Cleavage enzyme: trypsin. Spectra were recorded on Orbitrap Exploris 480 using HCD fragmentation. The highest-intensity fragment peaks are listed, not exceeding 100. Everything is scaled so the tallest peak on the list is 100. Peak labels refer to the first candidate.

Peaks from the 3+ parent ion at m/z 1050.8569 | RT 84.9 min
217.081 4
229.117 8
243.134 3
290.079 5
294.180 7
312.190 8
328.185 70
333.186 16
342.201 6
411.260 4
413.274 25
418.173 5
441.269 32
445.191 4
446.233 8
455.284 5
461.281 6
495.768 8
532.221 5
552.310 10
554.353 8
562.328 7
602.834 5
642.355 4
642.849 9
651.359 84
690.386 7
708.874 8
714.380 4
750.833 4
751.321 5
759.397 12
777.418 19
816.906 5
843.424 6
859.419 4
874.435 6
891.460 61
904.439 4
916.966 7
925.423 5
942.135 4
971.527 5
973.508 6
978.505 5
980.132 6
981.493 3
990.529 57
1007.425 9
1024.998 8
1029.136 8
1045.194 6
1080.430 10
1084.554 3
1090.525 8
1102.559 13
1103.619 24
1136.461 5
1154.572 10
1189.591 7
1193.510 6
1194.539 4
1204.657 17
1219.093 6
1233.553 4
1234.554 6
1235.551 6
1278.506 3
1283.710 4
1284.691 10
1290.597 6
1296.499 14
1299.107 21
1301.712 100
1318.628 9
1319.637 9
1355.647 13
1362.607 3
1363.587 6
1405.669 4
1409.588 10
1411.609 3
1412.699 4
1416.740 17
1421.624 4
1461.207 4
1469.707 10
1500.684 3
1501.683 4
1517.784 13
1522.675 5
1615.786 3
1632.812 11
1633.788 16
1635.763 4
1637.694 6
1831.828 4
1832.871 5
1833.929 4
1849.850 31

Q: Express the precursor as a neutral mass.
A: By the relation M = (m/z − 1.00728) × 3, M is 3149.549 Da.

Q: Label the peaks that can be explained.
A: 217.081 -> int(SE) | 229.117 -> int(DI) | 290.079 -> int(C[+57.0215]E) | 294.180 -> int(PTL-H2O) | 312.190 -> int(PTL) | 328.185 -> b3 | 333.186 -> y3 | 342.201 -> int(DII) | 411.260 -> int(PTLV) | 413.274 -> a4 | 418.173 -> int(C[+57.0215]EK) | 441.269 -> b4 | 445.191 -> int(ESLD) | 446.233 -> y8++ | 461.281 -> y4 | 495.768 -> y9++ | 552.310 -> y10++ | 554.353 -> b5 | 562.328 -> y5 | 602.834 -> y11++ | 642.355 -> y12-H2O++ | 642.849 -> y12-NH3++ | 651.359 -> y12++ | 690.386 -> y6 | 708.874 -> y13++ | 714.380 -> b6 | 759.397 -> y14++ | 777.418 -> y7 | 816.906 -> y15++ | 843.424 -> b7 | 874.435 -> y8-NH3 | 891.460 -> y8 | 916.966 -> y17++ | 925.423 -> b16++ | 971.527 -> b8 | 973.508 -> y9-NH3 | 980.132 -> y26+++ | 981.493 -> y18++ | 990.529 -> y9 | 1024.998 -> y19++ | 1084.554 -> b9-H2O | 1090.525 -> y20++ | 1102.559 -> b9 | 1103.619 -> y10 | 1154.572 -> y21++ | 1189.591 -> b10 | 1204.657 -> y11 | 1219.093 -> y22++ | 1283.710 -> y12-H2O | 1284.691 -> y12-NH3 | 1290.597 -> y23-NH3++ | 1299.107 -> y23++ | 1301.712 -> y12 | 1318.628 -> b11 | 1319.637 -> b11 isotope | 1355.647 -> y24++ | 1405.669 -> b12 | 1416.740 -> y13 | 1469.707 -> y26++ | 1517.784 -> y14 | 1632.812 -> y15 | 1633.788 -> b14 | 1831.828 -> b16-H2O | 1849.850 -> b16

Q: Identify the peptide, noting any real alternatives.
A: LVDIIC[+57.0215]EKMSESLDTDPTLVNSQTKGTR 99%